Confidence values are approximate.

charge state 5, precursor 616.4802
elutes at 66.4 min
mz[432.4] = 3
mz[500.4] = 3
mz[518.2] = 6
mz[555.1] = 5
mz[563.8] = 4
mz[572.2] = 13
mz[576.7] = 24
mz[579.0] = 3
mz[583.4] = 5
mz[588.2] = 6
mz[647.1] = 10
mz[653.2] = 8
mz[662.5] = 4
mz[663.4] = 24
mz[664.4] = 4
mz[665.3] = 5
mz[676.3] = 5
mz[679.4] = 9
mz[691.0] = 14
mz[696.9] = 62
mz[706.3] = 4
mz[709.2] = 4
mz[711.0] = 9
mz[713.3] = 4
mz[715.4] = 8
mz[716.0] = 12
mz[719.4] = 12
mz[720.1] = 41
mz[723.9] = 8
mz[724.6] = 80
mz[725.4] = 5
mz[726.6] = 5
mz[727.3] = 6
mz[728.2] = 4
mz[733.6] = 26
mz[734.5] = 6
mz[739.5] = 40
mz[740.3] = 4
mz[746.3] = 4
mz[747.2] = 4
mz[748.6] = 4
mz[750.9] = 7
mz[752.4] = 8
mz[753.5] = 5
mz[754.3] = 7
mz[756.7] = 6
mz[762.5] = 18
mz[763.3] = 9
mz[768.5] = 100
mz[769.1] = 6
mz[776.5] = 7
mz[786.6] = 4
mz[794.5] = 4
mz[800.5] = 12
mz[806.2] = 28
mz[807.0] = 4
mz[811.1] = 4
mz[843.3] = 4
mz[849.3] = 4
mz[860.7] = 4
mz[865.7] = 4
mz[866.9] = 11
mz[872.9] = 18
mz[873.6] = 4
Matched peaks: nothing assigned
Proposed peptides: unknown
Measured neutral mass: 3077.365 Da

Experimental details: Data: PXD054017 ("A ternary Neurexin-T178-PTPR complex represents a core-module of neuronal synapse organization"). The study's record names Mus musculus and Rattus norvegicus. Recorded for this sample: material: brain membrane fraction; genotype: HA-NLGN1 knock-in; treatment: affinity purification with anti-HA-NLGN1; method: Orbitrap Elite, CID top10. Enzyme used for proteolysis: trypsin. Fragment masses are of low resolution, good to about 0.5 m/z.